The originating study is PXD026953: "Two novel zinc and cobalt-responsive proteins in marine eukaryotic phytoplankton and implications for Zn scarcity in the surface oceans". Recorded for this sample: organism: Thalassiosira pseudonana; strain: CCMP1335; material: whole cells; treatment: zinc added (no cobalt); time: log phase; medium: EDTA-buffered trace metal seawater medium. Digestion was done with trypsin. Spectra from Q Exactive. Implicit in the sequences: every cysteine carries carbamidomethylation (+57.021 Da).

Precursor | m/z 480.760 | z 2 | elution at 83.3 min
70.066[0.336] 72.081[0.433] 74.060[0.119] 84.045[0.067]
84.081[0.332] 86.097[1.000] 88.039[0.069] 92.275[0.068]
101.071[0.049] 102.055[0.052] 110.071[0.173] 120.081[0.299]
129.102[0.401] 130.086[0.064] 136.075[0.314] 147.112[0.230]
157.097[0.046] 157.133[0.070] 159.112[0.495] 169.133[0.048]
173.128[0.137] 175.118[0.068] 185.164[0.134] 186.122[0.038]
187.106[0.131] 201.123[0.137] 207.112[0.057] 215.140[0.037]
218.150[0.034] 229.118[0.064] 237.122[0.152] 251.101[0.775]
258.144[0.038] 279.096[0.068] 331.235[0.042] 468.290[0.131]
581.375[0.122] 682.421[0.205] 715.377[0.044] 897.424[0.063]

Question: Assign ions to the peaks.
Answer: 147.112 [y1 +K], 218.150 [y2 +A], 331.235 [y3 +L], 468.290 [y4 +H], 581.375 [y5 +I], 682.421 [y6 +T], 279.096 [b2 +DY], 129.102 [y1-H2O], 130.086 [y1-NH3], 201.123 [y2-NH3], 88.039 [a1], 251.101 [a2], 215.140 [int. TI], 74.060 [T immonium], 84.081 [K-NH3 immonium], 86.097 [L/I immonium], 110.071 [H immonium], 136.075 [Y immonium]

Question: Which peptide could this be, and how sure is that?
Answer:
1) DYTIHLAK	99%

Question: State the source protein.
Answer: 60S ribosomal protein L31 (THAPSDRAFT_27101, B8BUM0, Thalassiosira pseudonana), residues 15 to 22 (not unique: other genes encoding it, 1).